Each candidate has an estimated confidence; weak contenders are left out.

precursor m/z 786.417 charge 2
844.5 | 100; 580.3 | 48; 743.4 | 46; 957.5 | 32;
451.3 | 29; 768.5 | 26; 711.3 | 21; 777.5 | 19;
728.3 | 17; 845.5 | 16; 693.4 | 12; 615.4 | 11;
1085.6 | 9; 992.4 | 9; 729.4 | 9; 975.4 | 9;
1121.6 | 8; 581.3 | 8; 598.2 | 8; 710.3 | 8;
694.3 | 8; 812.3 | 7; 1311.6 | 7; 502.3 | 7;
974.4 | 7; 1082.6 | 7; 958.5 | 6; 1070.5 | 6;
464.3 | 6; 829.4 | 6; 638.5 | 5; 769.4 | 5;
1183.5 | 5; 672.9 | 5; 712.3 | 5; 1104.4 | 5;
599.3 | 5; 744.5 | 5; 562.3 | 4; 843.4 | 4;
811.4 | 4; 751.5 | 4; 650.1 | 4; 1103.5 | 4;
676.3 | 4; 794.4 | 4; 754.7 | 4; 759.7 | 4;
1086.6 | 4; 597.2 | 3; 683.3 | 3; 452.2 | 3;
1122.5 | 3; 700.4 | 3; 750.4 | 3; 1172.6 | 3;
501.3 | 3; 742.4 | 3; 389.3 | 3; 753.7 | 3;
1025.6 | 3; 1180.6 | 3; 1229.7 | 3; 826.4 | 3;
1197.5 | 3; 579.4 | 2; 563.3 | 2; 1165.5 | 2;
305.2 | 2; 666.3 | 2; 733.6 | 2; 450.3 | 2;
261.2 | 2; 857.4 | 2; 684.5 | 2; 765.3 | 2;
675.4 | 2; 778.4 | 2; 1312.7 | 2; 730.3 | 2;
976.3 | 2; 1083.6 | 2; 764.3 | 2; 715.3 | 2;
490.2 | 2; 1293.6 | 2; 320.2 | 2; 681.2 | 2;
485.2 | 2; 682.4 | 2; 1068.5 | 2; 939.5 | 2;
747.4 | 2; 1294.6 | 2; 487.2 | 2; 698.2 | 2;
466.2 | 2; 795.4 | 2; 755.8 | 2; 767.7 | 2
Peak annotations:
451.3 → y(1) +K[+304.2071]
580.3 → y(2) +E
743.4 → y(3) +Y
844.5 → y(4) +T
957.5 → y(5) +I
1085.6 → y(6) +Q
1172.6 → y(7) +S
1229.7 → y(8) +G
487.2 → b(5)
728.3 → b(7) +QI
829.4 → b(8) +T
992.4 → b(9) +Y
1121.6 → b(10) +E
562.3 → y(2)-H2O
597.2 → b(6)-H2O
598.2 → b(6)-NH3
710.3 → b(7)-H2O
711.3 → b(7)-NH3
811.4 → b(8)-H2O
812.3 → b(8)-NH3
974.4 → b(9)-H2O
975.4 → b(9)-NH3
1103.5 → b(10)-H2O
1104.4 → b(10)-NH3
700.4 → a(7)
615.4 → b(6) or y(8)^2
777.5 → parent-H2O^2
452.2 → y(1) isotope
581.3 → y(2) isotope
712.3 → b(7)-NH3 isotope
729.4 → b(7) isotope
744.5 → y(3) isotope
845.5 → y(4) isotope
958.5 → y(5) isotope
976.3 → b(9)-NH3 isotope
1086.6 → y(6) isotope
1122.5 → b(10) isotope
ID: LNDGSQITYEK[+304.2071]
Reliability: 99%
Share of listed intensity explained: 68%
Bonds covered: 8 of 10
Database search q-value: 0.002
Source protein: Apoptosis-inducing factor 1, mitochondrial (AIFM1, O95831)
Neutral mass: 1570.819 Da

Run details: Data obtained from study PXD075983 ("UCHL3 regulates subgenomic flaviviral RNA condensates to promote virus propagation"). The sample material stems from Homo sapiens. Experimental condition: strain: HEK293; material: streptavidin pulldown of cell lysate; extract: biotinylated proteins (BASU proximity labelling, streptavidin enrichment); mixed conditions: ZIKV sfRNA-BoxB or control RNA motif, Zika virus or mock infection. For digestion, trypsin was used. MS instrument: Q Exactive HF | fragmentation: CID. Fragment masses are of low resolution, good to about 0.5 m/z.